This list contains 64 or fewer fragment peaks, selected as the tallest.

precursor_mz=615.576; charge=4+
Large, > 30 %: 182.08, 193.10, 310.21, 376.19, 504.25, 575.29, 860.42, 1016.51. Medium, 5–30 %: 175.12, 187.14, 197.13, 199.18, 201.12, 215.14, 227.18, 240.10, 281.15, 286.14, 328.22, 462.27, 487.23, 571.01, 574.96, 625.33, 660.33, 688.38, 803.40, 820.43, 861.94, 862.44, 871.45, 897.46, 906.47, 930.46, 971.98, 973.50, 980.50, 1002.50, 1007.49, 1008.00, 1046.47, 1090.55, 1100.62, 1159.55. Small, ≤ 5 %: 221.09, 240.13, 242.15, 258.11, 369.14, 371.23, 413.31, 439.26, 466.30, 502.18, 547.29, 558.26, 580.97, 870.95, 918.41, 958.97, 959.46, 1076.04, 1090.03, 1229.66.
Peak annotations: 175.12 [y1]; 187.14 [a2]; 197.13 [b2-H2O]; 199.18 [int. II-CO]; 201.12 [int. IS]; 215.14 [b2]; 227.18 [int. II]; 240.10 [int. EQ-H2O]; 242.15 [int. QI]; 258.11 [int. EQ]; 286.14 [int. IGD]; 310.21 [b3-H2O]; 328.22 [b3]; 376.19 [y3]; 487.23 [y4-NH3]; 504.25 [y4]; 558.26 [y5-NH3]; 575.29 [y5]; 688.38 [y6]; 803.40 [y7]; 820.43 [b15-NH3 2+]; 860.42 [y8]; 973.50 [y9]; 1100.62 [b10]; 1229.66 [b11]
Match: ITIISTDKEVEEQIGDIAQSNR (0.90)
PTMs: none; Calculated mass: 2458.2551 Da; Share of listed intensity explained: 54%; Bond coverage: 12 of 21; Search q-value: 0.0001; Protein: Parvulin-like PPIase (CCNA_01759, A0A0H3C8Y4); Location: 121-142

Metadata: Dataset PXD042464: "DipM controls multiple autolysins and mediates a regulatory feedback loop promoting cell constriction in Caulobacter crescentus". Sample source (organism): Caulobacter vibrioides. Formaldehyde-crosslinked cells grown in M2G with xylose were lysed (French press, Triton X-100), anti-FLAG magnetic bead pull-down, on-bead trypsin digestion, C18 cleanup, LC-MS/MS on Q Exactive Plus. Sample details: strain: NA1000 derivative; material: cells; extract: anti-FLAG co-immunoprecipitation after formaldehyde crosslinking. The peptides result from digestion with trypsin. The instrument in this experiment was Q Exactive Plus; ions were fragmented by HCD.